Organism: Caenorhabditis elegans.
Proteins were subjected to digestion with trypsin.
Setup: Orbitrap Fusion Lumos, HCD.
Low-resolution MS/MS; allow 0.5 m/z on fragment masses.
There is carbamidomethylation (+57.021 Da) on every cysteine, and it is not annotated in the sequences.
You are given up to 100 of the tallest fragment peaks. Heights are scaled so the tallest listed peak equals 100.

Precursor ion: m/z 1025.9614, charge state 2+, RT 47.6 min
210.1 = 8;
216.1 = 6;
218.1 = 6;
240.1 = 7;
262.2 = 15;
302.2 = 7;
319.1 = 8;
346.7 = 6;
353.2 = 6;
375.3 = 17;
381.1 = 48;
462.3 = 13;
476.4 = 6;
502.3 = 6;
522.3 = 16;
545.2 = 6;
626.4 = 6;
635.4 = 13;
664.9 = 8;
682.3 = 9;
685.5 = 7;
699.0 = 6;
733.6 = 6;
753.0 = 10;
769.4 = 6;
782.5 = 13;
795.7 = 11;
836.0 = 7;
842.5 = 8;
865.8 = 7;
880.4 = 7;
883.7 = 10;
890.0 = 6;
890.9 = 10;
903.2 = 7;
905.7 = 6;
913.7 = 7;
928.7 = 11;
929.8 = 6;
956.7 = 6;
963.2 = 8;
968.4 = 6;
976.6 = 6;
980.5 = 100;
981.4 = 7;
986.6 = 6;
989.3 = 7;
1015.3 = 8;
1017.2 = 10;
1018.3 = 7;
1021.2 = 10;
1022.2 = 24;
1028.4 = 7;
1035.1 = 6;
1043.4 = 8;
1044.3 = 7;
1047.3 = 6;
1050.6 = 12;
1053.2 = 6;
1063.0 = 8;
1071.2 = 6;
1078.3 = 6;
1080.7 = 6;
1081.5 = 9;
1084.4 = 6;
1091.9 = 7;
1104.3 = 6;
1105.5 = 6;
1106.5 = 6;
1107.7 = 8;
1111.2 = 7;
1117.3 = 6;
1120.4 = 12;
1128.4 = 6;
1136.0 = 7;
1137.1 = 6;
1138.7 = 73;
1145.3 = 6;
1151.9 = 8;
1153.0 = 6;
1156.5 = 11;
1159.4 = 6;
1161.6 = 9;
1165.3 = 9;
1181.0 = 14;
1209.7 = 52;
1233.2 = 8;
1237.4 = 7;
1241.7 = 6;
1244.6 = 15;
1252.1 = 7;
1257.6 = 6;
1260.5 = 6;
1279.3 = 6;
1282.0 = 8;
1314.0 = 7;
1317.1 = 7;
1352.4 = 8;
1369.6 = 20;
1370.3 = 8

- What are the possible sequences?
  YGCWDCAGTPTFLFISR
Estimated probability: 99%

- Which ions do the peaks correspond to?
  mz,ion
262.2,y2+
353.2,a3+
375.3,y3+
381.1,b3+
522.3,y4+
635.4,y5+
682.3,b5+
782.5,y6+
842.5,b6+
883.7,y7+
980.5,y8+
981.4,y8+ M+1
1017.2,prec-H2O++
1043.4,a9+
1081.5,y9+
1138.7,y10+
1209.7,y11+
1369.6,y12+

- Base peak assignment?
  The ion at m/z 980.5 is y8+, corresponding to the last 8 residues (PTFLFISR), charge 1+.

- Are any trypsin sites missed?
  It has none.

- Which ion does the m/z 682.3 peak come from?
  m/z 682.3, ion b5+, the first 5 residues (YGCWD), charge 1+.

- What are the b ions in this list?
  b3, b5 and b6.